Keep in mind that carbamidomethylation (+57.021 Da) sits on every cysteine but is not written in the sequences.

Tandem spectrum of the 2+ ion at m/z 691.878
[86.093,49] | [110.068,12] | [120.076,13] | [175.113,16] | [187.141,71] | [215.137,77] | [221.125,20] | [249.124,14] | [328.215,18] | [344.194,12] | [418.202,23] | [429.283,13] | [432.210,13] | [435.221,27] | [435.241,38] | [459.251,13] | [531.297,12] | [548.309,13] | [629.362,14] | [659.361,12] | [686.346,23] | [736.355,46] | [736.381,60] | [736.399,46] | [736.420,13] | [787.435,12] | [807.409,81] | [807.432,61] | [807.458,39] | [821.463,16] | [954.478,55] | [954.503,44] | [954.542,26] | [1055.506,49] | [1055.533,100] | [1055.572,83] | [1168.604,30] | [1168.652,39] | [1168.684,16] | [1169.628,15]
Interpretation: TLITFAGMIPYR
Conf.: 0.99
Theoretical neutral mass: 1381.7428 Da
Matched intensity: 48%
Bonds covered: 7 of 11
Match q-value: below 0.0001
Protein's organism: Homo sapiens
Stretches of unproven order: T1-L2, G7-M8, P10-R12
Annotation: imm(L/I) (86.09), a2 (187.14), b2 (215.14), b3 (328.22), y3-NH3 (418.20), y3 (435.24), y4-NH3 (531.30), y4 (548.31), b6-H2O (629.36), y6 (736.38), y7 (807.41), y8 (954.48), y9 (1055.53), y10 (1168.60)

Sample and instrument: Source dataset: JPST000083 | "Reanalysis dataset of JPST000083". The sample was taken from Homo sapiens. Experimental condition: strain: 414C2 induced pluripotent stem cell line; material: cells. Proteolysis: trypsin. Spectra from TripleTOF 5600.